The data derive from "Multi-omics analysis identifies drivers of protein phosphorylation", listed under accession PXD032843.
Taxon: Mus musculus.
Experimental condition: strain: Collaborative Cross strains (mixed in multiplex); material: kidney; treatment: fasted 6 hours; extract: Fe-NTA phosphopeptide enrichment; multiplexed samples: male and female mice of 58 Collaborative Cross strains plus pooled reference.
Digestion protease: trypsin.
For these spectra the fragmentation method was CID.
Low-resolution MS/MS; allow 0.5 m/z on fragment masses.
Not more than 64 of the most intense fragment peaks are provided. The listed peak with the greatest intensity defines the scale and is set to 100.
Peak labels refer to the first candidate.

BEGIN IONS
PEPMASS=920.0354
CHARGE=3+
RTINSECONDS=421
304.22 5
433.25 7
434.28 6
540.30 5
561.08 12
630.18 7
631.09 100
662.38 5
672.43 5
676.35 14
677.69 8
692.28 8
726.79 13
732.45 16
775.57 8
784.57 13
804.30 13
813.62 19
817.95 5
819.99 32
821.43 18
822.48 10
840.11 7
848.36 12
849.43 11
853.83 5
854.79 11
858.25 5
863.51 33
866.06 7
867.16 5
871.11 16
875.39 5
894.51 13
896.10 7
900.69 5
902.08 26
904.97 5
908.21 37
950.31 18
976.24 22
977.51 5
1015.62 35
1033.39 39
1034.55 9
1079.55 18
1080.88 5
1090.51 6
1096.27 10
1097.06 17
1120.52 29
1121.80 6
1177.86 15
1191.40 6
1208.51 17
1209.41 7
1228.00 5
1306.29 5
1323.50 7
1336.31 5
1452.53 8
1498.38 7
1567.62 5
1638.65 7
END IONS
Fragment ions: 304.22 -> y2 +ER; 433.25 -> y3 +E; 676.35 -> y5 +DQ; 804.30 -> y6 +Q; 976.24 -> y8 +GD; 1033.39 -> y9 +G; 1120.52 -> y10 +S; 1191.40 -> y11 +A; 904.97 -> y16^2; 692.28 -> b3 +(+304.21)-EEE; 821.43 -> b4 +E; 950.31 -> b5 +E; 1079.55 -> b6 +E; 1208.51 -> b7 +E; 1323.50 -> b8 +D; 1452.53 -> b9 +E; 726.79 -> b9^2; 1567.62 -> b10 +D; 784.57 -> b10^2; 1638.65 -> b11 +A; 819.99 -> b11^2; 863.51 -> b12^2 +S; 1228.00 -> b19^2; 561.08 -> y4 or y10^2; 775.57 -> b10-18^2 or y14^2; 854.79 -> b12-18^2 or b12-17^2; 822.48 -> b4 13C; 1034.55 -> y9 13C; 1209.41 -> b7 13C
Likeliest peptide: (+304.21)-EEEEEEEDEDASGGDQDQEER
Confidence: high, 99%
Mods: a TMTpro tag on the N-terminus | Formula: C100[13C]7H161N27[15N]2O56 | Theoretical neutral mass: 2757.0817 Da | Organism: Mus musculus | Residues the ladder does not order: E1-E3, G14-D15, D17-Q18, E20-R21